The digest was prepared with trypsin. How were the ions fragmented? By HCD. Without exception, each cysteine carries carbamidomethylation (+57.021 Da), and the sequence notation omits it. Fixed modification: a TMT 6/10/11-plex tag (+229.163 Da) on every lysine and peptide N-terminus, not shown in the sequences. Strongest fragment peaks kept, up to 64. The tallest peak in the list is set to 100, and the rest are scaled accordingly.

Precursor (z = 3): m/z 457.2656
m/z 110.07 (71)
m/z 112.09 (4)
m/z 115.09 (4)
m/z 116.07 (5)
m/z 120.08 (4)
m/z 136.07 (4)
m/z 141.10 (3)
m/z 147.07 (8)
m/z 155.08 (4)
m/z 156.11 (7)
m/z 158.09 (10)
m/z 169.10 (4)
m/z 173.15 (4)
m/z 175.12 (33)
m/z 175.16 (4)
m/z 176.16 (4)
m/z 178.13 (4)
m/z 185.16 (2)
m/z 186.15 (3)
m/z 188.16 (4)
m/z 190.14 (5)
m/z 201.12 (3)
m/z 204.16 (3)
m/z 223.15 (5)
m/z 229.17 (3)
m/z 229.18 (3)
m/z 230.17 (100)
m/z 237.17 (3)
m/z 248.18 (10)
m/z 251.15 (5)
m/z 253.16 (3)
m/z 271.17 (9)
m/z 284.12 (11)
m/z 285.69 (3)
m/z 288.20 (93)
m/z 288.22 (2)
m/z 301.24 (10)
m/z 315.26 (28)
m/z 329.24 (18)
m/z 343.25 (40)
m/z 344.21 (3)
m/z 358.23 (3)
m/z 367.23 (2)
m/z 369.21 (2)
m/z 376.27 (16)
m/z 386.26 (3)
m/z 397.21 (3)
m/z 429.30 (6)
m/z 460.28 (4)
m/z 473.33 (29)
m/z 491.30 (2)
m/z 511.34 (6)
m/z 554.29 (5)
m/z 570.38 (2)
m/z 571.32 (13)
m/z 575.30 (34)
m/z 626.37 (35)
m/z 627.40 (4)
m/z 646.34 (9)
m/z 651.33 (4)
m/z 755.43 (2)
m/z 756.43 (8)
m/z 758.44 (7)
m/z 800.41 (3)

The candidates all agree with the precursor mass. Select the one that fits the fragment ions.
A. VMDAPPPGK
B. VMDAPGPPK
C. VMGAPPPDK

Result: B, VMDAPGPPK. Count the b and y ions that match: 6 for A, 11 for B and 4 for C.

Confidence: high
Fragment assignments: 230.17 [whole tag]; 575.30 [b(3)]; 473.33 [y(2)]; 329.24 [b(1)]; 376.27 [y(1)]; 301.24 [a(1)]; 646.34 [b(4)]; 460.28 [b(2)]; 627.40 [y(4)]; 237.17 [y(2)++]; 800.41 [b(6)]; 285.69 [y(3)++]; 570.38 [y(3)]